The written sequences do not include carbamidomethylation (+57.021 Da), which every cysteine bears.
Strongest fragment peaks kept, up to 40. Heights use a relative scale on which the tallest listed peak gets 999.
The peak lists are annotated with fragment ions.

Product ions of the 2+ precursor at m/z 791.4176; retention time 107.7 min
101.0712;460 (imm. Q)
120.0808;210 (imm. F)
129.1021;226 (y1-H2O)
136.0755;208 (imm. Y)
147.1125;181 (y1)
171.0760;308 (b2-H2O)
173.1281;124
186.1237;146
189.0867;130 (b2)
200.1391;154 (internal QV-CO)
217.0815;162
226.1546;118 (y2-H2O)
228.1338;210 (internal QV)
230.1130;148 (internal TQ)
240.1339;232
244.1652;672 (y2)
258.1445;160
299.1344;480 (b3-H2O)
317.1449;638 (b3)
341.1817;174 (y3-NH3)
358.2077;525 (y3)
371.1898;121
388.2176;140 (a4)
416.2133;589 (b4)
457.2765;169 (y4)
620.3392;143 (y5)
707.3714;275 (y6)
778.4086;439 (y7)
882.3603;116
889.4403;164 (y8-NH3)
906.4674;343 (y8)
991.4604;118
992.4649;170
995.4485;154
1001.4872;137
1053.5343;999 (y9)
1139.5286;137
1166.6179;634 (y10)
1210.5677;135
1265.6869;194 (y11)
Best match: STQVLFQASYVNPK
Reliability: near certain, 99%
Modified residues: none; Elemental formula: C72H112N18O22; Calculated mass: 1580.8199 Da; Precursor error: +0.5 ppm; Backbone bonds with an ion: 12 of 13; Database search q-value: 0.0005; Residues whose order the peaks leave open: S1-T2

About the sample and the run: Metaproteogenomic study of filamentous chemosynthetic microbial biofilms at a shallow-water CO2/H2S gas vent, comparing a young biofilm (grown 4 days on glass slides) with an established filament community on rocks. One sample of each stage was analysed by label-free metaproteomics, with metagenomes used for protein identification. Sample details: organism: microbial mat metagenome (Epsilon- and Gammaproteobacteria); material: filamentous microbial biofilm; setting: shallow-water marine gas vent, about 3 m depth; extract: total protein, Laemmli buffer and urea, in-gel trypsin digest; method: label-free nanoLC-MS/MS, C18, Q Exactive HF, data-dependent acquisition. Protein digestion was performed with trypsin.